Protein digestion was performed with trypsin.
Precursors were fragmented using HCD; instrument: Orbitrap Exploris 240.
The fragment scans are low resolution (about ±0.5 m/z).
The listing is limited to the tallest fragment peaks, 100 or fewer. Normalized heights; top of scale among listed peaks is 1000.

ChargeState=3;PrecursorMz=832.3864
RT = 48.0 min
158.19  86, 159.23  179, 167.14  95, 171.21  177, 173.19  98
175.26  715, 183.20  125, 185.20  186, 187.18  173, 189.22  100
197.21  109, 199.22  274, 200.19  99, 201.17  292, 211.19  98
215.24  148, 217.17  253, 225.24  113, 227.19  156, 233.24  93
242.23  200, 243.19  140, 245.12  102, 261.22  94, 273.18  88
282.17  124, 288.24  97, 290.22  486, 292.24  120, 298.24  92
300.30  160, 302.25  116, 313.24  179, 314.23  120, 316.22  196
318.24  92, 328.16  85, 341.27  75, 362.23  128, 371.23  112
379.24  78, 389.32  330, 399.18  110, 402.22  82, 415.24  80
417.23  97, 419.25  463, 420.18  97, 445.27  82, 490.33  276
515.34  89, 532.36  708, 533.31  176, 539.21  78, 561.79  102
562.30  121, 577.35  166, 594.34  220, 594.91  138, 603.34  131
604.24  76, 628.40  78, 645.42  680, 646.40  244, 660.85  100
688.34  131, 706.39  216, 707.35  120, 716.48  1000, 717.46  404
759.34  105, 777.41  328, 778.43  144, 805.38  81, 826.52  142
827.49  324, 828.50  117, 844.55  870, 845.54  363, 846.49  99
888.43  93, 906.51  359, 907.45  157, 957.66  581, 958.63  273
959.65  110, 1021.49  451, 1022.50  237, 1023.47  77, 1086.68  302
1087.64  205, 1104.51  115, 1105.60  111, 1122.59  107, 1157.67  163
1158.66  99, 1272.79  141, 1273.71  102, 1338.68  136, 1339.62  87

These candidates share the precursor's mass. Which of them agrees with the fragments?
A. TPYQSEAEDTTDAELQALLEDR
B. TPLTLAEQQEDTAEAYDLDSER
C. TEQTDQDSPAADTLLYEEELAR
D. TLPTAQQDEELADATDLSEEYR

The answer is A. Matched ions (b and y): 22 for A, 2 for B, 3 for C and 4 for D.

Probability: 0.99
Peak assignments: 158.19: y_1-NH3, 171.21: a_2, 175.26: y_1, 199.22: b_2, 273.18: y_2-NH3, 290.22: y_2, 362.23: b_3, 389.32: b_7++, 402.22: y_3-NH3, 419.25: y_3, 420.18: y_3 isotope, 490.33: b_4, 515.34: y_4-NH3, 532.36: y_4, 533.31: y_4 isotope, 577.35: b_5, 603.34: b_11-H2O++, 645.42: y_5, 646.40: y_5 isotope, 660.85: b_12-H2O++, 688.34: b_6-H2O, 706.39: b_6, 707.35: b_6 isotope, 716.48: y_6, 717.46: y_6 isotope, 777.41: b_7, 778.43: b_7 isotope, 844.55: y_7, 845.54: y_7 isotope, 888.43: b_8-H2O, 906.51: b_8, 907.45: b_8 isotope, 957.66: y_8, 958.63: y_8 isotope, 1021.49: b_9, 1022.50: b_9 isotope, 1086.68: y_9, 1087.64: y_9 isotope, 1104.51: b_10-H2O, 1122.59: b_10, 1157.67: y_10, 1158.66: y_10 isotope, 1272.79: y_11, 1273.71: y_11 isotope, 1338.68: b_12, 1339.62: b_12 isotope